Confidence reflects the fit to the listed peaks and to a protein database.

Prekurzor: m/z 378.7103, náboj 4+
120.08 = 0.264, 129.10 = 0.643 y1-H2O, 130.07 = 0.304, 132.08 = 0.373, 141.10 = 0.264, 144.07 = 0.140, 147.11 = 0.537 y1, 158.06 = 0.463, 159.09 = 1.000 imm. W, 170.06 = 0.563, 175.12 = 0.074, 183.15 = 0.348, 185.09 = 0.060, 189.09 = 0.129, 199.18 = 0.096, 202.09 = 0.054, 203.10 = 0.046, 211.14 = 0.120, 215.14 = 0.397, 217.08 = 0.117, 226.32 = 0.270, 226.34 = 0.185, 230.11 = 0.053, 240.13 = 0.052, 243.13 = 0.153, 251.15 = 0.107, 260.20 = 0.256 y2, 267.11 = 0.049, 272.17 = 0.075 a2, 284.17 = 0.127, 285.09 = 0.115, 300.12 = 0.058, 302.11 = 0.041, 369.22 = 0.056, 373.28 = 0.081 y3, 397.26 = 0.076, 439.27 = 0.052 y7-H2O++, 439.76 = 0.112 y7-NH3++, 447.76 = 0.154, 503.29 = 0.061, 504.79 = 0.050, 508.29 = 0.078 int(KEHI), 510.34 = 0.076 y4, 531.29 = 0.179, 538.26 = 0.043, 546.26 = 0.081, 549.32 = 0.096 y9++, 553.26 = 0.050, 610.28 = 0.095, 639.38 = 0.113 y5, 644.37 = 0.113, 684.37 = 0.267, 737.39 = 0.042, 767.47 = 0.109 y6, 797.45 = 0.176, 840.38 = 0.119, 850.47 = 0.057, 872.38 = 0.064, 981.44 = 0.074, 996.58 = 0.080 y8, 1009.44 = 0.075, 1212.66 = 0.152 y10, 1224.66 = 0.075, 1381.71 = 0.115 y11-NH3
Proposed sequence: IWDTTQKEHILK
Estimated probability: 0.99
Modifications: none
Monoisotopic mass: 1510.8144 Da
Mass error: -1.5 ppm
Explained intensity: 34%
Backbone bonds with an ion: 9 of 11
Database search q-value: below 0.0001
From protein: WD repeat-containing protein 1 (Wdr1, Q5RKI0)
Organism: Rattus norvegicus
Measured neutral mass: 1510.812 Da
Residues the ladder does not order: I1-W2, T5-Q6

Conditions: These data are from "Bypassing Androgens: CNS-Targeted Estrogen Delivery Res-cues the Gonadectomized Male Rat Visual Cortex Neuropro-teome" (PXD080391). The sample was sourced from Rattus norvegicus. Recorded for this sample: strain: Brown Norway; material: visual cortex. The digest was prepared with trypsin. Acquired on Orbitrap Exploris 480.